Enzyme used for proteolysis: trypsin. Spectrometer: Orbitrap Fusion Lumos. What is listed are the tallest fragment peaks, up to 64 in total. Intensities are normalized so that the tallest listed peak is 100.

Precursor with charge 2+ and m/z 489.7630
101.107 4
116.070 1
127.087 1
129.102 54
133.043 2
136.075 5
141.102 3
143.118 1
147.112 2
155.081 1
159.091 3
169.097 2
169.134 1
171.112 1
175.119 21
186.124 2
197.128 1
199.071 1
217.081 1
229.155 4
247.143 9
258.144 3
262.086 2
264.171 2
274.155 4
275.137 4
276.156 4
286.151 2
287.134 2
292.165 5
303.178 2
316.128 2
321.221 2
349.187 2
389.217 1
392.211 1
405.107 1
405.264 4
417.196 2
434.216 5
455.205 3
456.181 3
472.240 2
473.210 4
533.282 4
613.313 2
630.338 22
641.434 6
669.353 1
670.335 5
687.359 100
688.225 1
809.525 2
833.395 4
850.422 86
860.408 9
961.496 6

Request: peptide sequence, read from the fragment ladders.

Precursor m/z 489.7630, charge 2+, neutral mass 977.511 Da.

y ions: C-terminus first, starting mass water plus a proton (19.018):
y1 175.119: +156.101 = R
y2 303.178: +128.059 = Q
y3 434.216: +131.038 = M
y4 533.282: +99.066 = V
y5 630.338: +97.056 = P
y6 687.359: +57.021 = G
y7 850.422: +163.063 = Y
Delta mass, final y ion to intact peptide (MH+): 128.10 = K

b ladder as read from the N-terminus, with a proton (1.007) as the base:
b2 292.165: +291.158 = a gap that could be K + Y
b3 349.187: +57.022 = G

For the matched peptide, KYGPVMQR, the calculated mass is 977.512 Da.

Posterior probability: 99%
Explained peaks: 175.119 is y1 +R, 303.178 is y2 +Q, 434.216 is y3 +M, 533.282 is y4 +V, 630.338 is y5 +P, 687.359 is y6 +G, 850.422 is y7 +Y, 292.165 is b2 +KY, 349.187 is b3 +G, 286.151 is y2-NH3, 613.313 is y5-NH3, 670.335 is y6-NH3, 833.395 is y7-NH3, 274.155 is b2-H2O, 275.137 is b2-NH3, 101.107 is a1, 264.171 is a2, 127.087 is internal GP-CO, 155.081 is internal GP, 169.134 is internal PV-CO, 197.128 is internal PV, 136.075 is immonium Y